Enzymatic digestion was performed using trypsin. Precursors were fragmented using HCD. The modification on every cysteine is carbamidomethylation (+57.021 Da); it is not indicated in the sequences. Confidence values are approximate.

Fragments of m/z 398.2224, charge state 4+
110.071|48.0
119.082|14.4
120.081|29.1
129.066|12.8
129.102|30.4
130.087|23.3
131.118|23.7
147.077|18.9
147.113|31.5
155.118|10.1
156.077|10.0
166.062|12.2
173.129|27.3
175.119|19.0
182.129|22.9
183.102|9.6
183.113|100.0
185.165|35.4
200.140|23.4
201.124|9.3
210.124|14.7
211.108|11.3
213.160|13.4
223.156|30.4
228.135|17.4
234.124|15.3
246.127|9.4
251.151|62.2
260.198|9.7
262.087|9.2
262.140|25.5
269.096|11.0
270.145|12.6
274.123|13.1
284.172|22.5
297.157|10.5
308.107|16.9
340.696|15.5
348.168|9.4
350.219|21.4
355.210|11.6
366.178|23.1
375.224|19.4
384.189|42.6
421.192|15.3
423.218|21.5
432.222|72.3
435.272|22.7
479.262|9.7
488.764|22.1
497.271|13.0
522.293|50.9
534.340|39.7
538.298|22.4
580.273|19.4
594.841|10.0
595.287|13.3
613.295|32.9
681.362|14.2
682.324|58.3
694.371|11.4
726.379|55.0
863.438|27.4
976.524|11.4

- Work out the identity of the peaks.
  * 110.071 = H immonium
* 129.102 = y1-H2O
* 130.087 = y1-NH3
* 147.113 = y1
* 200.140 = a2
* 210.124 = b2-H2O
* 211.108 = b2-NH3
* 228.135 = b2
* 284.172 = y2
* 297.157 = b3-H2O
* 350.219 = int(VLH)
* 355.210 = y3
* 384.189 = b4-H2O
* 423.218 = y7-H2O++
* 432.222 = y7++
* 488.764 = y8++
* 497.271 = b5-H2O
* 538.298 = y9++
* 594.841 = y10++
* 595.287 = y5-H2O
* 613.295 = y5
* 726.379 = y6
* 863.438 = y7
* 976.524 = y8

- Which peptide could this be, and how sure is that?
  #1 QVSSLVLHIEEAHK - 99%